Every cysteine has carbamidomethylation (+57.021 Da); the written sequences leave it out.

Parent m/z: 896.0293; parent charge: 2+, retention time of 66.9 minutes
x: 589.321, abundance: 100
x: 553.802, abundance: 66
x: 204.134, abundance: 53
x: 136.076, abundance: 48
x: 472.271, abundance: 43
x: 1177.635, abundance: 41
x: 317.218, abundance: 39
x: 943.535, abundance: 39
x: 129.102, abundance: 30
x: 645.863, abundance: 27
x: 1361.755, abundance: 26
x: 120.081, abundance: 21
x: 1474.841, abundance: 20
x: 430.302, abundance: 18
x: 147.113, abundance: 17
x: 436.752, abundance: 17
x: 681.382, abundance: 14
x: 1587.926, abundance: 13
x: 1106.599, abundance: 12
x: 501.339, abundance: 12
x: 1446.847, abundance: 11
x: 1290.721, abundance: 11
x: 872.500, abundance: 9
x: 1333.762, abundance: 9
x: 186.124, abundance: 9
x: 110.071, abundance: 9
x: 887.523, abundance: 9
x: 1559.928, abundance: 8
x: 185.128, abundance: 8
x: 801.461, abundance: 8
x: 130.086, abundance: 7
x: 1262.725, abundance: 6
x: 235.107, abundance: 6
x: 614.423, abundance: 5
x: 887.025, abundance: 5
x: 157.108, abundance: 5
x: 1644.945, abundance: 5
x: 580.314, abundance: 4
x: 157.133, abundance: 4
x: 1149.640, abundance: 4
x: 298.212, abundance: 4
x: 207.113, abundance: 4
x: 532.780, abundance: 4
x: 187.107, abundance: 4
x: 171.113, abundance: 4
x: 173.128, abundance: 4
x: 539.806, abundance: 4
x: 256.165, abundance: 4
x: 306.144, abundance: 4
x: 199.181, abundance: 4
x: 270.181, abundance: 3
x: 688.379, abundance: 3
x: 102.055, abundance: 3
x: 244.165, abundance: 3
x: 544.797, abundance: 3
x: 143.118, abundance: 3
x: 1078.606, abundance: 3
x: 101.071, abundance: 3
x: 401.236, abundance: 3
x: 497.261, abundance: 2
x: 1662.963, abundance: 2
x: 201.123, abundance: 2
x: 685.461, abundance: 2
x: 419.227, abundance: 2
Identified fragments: 147.11: y1 +K, 204.13: y2 +G, 317.22: y3 +L, 430.30: y4 +L, 501.34: y5 +A, 614.42: y6 +L, 685.46: y7 +A, 688.38: b6, 801.46: b7 +I, 872.50: b8 +A, 436.75: b8++, 943.54: b9 +A, 472.27: b9++, 1106.60: b10 +Y, 553.80: b10++, 1177.64: b11 +A, 589.32: b11++, 1290.72: b12 +L, 645.86: b12++, 1361.76: b13 +A, 681.38: b13++, 1474.84: b14 +L, 1587.93: b15 +L, 1644.95: b16 +G, 129.10: y1-H2O, 130.09: y1-NH3, 186.12: y2-H2O, 187.11: y2-NH3, 544.80: b10-H2O++, 580.31: b11-H2O++, 1078.61: a10, 1149.64: a11, 1262.73: a12, 1333.76: a13, 1446.85: a14, 1559.93: a15, 887.03: precursor-H2O++, 887.52: precursor-NH3++, 143.12: int(VA-CO), 157.13: int(AI-CO), 171.11: int(VA), 173.13: int(TV-CO), 185.13: int(AI), 201.12: int(TV), 207.11: int(AY-CO), 235.11: int(AY), 256.17: int(AIA), 298.21: int(LAL), 306.14: int(AAY), 419.23: int(IAAY), 136.08: Y immonium
Hits:
1. RPYTVAIAAYALALLGK, probability 0.99
Chemical formula: C85H139N21O21; Calculated mass: 1790.0454 Da; Mass error: -0.8 ppm; Share of listed intensity explained: 92%; Cleavages seen: 11 of 16; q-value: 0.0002; From protein: Complement C3 (C3, Q2UVX4); Organism: Bos taurus; Precursor neutral mass: 1790.044 Da

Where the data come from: Species in the dataset: Homo sapiens and Mycobacterium tuberculosis H37Rv. Sample details: material: exhaled breath condensate; extract: total protein, trypsin digest. enzyme=trypsin. These spectra were measured on Q Exactive HF-X.